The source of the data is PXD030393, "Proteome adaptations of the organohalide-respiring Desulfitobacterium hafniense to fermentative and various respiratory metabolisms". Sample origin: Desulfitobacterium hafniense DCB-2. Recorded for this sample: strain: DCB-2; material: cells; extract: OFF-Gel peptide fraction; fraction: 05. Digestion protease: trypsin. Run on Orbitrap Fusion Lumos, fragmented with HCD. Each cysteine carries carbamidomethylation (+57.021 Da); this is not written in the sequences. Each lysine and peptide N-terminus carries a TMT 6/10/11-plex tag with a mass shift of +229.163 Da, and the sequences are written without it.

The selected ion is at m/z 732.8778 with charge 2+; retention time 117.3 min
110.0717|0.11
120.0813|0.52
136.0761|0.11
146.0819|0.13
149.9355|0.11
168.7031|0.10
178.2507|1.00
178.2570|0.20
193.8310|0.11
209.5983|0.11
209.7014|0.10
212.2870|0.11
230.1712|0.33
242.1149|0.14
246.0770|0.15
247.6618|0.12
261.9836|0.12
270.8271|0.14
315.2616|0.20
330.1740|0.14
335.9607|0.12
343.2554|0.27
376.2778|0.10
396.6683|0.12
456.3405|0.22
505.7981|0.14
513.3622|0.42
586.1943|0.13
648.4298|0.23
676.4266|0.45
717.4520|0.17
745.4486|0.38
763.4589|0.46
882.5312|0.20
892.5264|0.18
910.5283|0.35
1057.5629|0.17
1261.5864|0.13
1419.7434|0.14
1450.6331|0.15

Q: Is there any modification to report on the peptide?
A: Yes. To be listed: oxidation on M7.

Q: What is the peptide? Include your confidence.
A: ILGYSFM[Oxidation]QNF, 99%

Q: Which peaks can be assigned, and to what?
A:
immonium F 120.0813
b5 763.4589
b4 676.4266
b3 513.3622
b5-18 745.4486
b6 910.5283
cleaved tag 230.1712
b1 343.2554
a4 648.4298
b2 456.3405
a1 315.2616
a6 882.5312
b7 1057.5629
immonium Y 136.0761

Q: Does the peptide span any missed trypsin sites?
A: There are none.

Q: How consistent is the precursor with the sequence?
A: The calculated m/z is 732.8734, so the error is +6.1 ppm.

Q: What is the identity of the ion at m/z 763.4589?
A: The signal at m/z 763.4589 is annotated b5: the first 5 residues (ILGYS), charge 1+.